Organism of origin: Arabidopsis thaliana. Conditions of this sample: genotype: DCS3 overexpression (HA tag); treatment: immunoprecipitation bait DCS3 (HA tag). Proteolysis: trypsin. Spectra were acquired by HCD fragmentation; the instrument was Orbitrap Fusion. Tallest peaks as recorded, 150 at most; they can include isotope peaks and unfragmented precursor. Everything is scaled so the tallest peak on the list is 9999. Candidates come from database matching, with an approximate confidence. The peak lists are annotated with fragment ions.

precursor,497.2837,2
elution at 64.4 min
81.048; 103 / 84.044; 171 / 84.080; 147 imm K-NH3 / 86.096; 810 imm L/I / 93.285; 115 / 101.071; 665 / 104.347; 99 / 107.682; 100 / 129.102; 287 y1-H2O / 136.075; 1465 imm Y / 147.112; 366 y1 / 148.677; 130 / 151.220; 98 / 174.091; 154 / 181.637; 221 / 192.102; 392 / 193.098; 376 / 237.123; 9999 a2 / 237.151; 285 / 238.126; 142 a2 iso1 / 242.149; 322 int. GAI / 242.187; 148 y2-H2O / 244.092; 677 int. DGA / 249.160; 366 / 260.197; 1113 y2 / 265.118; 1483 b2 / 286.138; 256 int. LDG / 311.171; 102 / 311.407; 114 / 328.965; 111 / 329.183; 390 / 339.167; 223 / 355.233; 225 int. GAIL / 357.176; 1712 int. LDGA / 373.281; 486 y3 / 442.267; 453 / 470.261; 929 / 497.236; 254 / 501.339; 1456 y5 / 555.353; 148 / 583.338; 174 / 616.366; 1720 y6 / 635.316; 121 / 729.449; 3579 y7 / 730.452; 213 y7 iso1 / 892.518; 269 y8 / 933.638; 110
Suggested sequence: TYLDGAILK [99%]
Formula: C46H76N10O14 | Calculated mass: 992.5542 Da | Precursor error: -1.4 ppm | Share of listed intensity explained: 81% | Cleavages seen: 7 of 8 | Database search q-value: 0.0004 | Observed mass: 992.553 Da